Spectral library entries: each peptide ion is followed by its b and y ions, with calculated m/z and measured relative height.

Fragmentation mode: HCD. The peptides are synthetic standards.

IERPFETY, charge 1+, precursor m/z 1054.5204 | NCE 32
182.081 6 y1+
243.134 12 b2+
399.235 100 b3+
643.356 7 b5+
656.293 54 y5+
772.399 46 b6+
812.394 41 y6+
873.446 17 b7+

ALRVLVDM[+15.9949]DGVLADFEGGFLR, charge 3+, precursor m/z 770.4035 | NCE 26
175.119 11 y1+
185.128 10 b2+
288.203 7 y2+
341.230 9 b3+
413.216 6 y7++
435.271 5 y3+
440.298 4 b4+
457.760 4 b8++
470.730 2 y8++
492.293 11 y4+
515.273 10 b9++
543.784 61 b10++
549.314 62 y5+
553.382 20 b5+
562.790 28 y10++
593.318 55 b11++
612.325 1 y11++
640.835 5 y12++
649.860 25 b12++
652.450 34 b6+
678.357 42 y6+
685.379 10 b13++
742.893 12 b14++
767.477 11 b7+
816.427 3 b15++
825.425 44 y7+
880.948 2 b16++
914.513 6 b8+
940.452 92 y8+
1011.489 100 y9+
1011.504 100 b19++
1029.540 7 b9+
1086.561 33 b10+
1124.573 62 y10+
1185.630 66 b11+
1223.642 3 y11+
1280.663 3 y12+
1298.714 6 b12+
1369.751 3 b13+
1484.778 4 b14+

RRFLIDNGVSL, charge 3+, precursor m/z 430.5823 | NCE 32
132.102 49 y1+
219.134 44 y2+
230.643 1 b3++
287.185 2 b4++
343.727 4 b5++
401.240 72 b6++
458.262 22 b7++
486.772 100 b8++
536.307 20 b9++
579.823 11 b10++
972.537 9 b8+

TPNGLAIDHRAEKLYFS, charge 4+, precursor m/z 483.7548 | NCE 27
106.050 44 y1+
199.108 21 b2+
253.118 18 y2+
313.151 1 b3+
329.184 5 y5++
359.193 1 b10+++
370.172 25 b4+
384.205 24 y9+++
416.182 3 y3+
422.547 7 y10+++
460.235 24 b9++
460.242 24 y11+++
483.256 61 b5+
506.279 4 b14+++
507.274 9 y8++
521.616 4 y13+++
538.286 6 b10++
540.623 18 y14+++
554.293 42 b6+
560.634 10 b15+++
575.804 83 y9++
578.637 38 y15+++
610.988 100 y16+++
633.317 93 y10++
657.361 28 y5+
667.377 3 b7+
689.859 34 y11++
702.373 3 b13++
725.378 40 y12++
758.915 3 b14++
781.920 5 y13++
782.404 9 b8+
810.431 10 y14++
867.452 8 y15++

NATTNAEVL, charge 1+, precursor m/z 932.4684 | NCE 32
132.102 5 y1+
186.087 100 b2+
231.170 7 y2+
287.135 72 b3+
388.183 48 b4+
502.226 12 b5+
573.263 68 b6+
702.305 22 b7+
801.374 6 b8+

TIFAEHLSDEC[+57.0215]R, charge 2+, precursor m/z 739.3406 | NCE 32
175.119 12 y1+
215.139 72 b2+
335.150 42 y2+
362.207 35 b3+
433.245 14 b4+
458.701 53 y7++
464.192 46 y3+
523.222 14 y8++
558.741 25 y9++
562.287 6 b5+
579.219 14 y4+
632.275 100 y10++
666.251 98 y5+
688.817 8 y11++
699.346 19 b6+
779.335 89 y6+
812.430 10 b7+
916.394 98 y7+
1014.489 8 b9+
1045.437 48 y8+
1116.474 54 y9+
1143.532 4 b10+
1263.542 66 y10+
1303.562 1 b11+

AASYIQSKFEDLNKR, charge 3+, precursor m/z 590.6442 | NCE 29
143.081 54 b2+
175.119 15 y1+
209.132 1 y3++
230.114 21 b3+
265.674 5 y4++
303.214 3 y2+
323.188 5 y5++
387.709 2 y6++
393.177 5 b4+
417.257 7 y3+
425.227 1 b8++
461.243 6 y7++
506.261 2 b5+
525.291 9 y8++
530.341 16 y4+
563.282 1 b10++
568.807 29 y9++
632.836 40 y10++
634.320 1 b6+
645.368 12 y5+
689.378 67 y11++
721.352 1 b7+
770.910 31 y12++
774.410 10 y6+
814.426 100 y13++
849.446 1 b8+
849.944 16 y14++
921.479 19 y7+
996.515 1 b9+
1049.574 5 y8+
1125.557 1 b10+
1136.606 12 y9+
1240.584 1 b11+
1264.664 5 y10+
1377.749 1 y11+